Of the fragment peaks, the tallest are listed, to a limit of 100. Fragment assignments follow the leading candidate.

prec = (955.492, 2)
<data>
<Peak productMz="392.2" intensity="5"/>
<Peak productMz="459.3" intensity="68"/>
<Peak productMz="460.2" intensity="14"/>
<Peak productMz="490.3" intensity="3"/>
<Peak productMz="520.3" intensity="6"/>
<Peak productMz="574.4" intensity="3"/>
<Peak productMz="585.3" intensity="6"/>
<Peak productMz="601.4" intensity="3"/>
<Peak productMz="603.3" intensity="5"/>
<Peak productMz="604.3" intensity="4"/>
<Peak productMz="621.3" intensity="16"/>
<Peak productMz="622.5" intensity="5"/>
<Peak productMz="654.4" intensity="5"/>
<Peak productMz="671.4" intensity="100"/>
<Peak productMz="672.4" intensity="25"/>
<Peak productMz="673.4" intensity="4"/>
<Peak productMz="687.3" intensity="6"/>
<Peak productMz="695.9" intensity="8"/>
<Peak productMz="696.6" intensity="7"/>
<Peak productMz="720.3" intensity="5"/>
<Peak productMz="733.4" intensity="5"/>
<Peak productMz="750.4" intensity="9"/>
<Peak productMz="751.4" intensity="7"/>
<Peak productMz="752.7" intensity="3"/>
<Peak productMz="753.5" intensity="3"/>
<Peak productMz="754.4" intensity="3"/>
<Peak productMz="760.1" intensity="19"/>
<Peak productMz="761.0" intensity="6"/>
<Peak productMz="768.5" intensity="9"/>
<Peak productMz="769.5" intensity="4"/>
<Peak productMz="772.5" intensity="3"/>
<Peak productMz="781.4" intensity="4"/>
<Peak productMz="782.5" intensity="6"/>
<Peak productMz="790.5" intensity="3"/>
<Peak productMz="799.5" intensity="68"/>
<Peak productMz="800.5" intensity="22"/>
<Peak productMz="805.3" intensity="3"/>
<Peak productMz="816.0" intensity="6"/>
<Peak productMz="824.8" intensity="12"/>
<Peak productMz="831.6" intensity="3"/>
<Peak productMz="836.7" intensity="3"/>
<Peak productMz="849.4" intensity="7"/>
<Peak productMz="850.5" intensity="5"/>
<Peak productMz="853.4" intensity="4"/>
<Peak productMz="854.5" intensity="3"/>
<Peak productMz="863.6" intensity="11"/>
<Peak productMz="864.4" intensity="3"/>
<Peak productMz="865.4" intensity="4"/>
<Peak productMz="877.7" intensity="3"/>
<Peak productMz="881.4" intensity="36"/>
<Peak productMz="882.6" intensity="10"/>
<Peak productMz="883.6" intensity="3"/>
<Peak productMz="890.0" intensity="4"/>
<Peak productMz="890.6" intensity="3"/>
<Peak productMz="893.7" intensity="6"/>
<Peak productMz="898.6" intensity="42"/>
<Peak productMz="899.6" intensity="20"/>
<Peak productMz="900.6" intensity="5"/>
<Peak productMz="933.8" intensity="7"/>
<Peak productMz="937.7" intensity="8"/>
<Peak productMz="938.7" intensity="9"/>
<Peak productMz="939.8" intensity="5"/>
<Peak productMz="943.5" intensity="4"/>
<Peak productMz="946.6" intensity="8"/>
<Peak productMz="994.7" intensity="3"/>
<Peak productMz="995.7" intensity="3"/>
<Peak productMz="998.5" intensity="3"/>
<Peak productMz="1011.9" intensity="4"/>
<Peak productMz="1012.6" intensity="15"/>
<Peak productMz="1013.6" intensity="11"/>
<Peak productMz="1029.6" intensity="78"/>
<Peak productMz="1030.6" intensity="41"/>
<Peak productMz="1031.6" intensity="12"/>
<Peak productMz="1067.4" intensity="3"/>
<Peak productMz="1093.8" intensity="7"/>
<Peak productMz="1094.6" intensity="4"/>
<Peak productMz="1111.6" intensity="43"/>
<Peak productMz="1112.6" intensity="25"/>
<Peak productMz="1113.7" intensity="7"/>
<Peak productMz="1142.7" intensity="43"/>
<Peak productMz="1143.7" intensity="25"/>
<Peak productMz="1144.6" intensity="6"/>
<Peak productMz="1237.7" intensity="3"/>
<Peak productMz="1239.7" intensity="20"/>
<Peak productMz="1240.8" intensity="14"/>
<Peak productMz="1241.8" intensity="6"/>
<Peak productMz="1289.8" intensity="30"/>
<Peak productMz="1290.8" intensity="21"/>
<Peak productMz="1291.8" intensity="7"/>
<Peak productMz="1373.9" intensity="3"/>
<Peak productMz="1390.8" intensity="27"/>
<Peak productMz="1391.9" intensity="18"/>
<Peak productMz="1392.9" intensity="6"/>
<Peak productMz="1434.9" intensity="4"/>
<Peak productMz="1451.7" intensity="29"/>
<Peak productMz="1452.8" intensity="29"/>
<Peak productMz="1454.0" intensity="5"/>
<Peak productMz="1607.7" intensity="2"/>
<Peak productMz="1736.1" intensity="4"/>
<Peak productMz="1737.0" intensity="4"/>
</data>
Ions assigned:
- 392.2: b3
- 459.3: y4
- 460.2: y4 M+1
- 520.3: b4
- 574.4: y5
- 603.3: b5-18
- 621.3: b5
- 622.5: b5 M+1
- 654.4: y6-17
- 671.4: y6
- 672.4: y6 M+1
- 695.9: y12(2+)
- 750.4: b6-18
- 760.1: y13(2+)
- 768.5: b6
- 769.5: b6 M+1
- 781.4: y7-18
- 782.5: y7-17
- 799.5: y7
- 800.5: y7 M+1
- 824.8: y14(2+)
- 853.4: a7
- 863.6: b7-18
- 864.4: b7-18 M+1
- 881.4: b7
- 882.6: b7 M+1
- 890.0: y15(2+)
- 898.6: y8
- 899.6: y8 M+1
- 946.6: prec-18(2+)
- 1012.6: b8
- 1013.6: b8 M+1
- 1029.6: y9
- 1030.6: y9 M+1
- 1111.6: b9
- 1112.6: b9 M+1
- 1142.7: y10
- 1143.7: y10 M+1
- 1239.7: b10
- 1240.8: b10 M+1
- 1289.8: y11
- 1290.8: y11 M+1
- 1373.9: y12-17
- 1390.8: y12
- 1391.9: y12 M+1
- 1451.7: b12
- 1452.8: b12 M+1
- 1607.7: b14
Possible peptides:
* MMEKTFIMVKPDGVQR 0.99
Chemical formula: C83H140N22O23S3 | Calculated monoisotopic mass: 1908.9624 Da | Explained intensity: 81% | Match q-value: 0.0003 | Source protein: Nucleoside diphosphate kinase (ndk, P31103) | Position in protein: 1-16 | Organism: Bacillus subtilis | Measured neutral mass: 1908.969 Da | Order not fixed by the main ion series: G13-V14, Q15-R16

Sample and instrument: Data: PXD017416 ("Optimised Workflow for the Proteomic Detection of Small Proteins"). The sample is from Bacillus subtilis subsp. subtilis str. 168. Recorded for this sample: strain: 168 trp+; material: cells (intracellular proteins); extract: Arg-C digest; method: LTQ Orbitrap Elite, CID. These are CID spectra. Fragment tolerance: 0.5 m/z.